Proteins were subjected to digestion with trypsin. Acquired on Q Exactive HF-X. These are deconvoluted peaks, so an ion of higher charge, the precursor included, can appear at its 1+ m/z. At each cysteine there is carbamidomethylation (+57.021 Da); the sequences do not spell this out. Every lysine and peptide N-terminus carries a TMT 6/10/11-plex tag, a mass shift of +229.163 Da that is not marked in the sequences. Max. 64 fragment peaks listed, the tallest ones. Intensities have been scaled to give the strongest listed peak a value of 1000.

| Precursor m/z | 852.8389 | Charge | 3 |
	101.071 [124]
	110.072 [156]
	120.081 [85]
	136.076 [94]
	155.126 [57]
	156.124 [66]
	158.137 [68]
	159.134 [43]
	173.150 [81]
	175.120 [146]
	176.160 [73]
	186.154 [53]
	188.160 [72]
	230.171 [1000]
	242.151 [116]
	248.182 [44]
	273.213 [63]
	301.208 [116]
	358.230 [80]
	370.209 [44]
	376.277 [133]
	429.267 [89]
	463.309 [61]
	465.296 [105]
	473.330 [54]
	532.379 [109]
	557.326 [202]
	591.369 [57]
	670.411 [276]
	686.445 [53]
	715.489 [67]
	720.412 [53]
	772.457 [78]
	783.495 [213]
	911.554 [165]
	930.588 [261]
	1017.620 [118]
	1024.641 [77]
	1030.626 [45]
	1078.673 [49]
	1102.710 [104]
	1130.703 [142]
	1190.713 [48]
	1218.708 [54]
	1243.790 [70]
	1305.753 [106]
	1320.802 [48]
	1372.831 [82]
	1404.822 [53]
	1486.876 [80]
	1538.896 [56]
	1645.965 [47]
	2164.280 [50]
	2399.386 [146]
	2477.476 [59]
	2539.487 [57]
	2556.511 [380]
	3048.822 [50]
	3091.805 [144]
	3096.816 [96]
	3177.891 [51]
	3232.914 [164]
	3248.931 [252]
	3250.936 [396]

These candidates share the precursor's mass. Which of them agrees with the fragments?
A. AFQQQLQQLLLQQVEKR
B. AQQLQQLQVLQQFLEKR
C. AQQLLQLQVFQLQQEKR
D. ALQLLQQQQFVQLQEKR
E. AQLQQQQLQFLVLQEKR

Answer C: AQQLLQLQVFQLQQEKR.

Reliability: near certain, 99%
Peak assignments:
mz,ion
101.071,imm. Q
120.081,imm. F
175.120,y1
230.171,tag ion
273.213,a1
301.208,b1
370.209,internal QQL
429.267,b2
532.379,y2
557.326,b3
670.411,b4
772.457,y4-17
783.495,b5
911.554,b6
1024.641,b7
1030.626,y6
1305.753,y8
1404.822,y9
1645.965,y11
2556.511,parent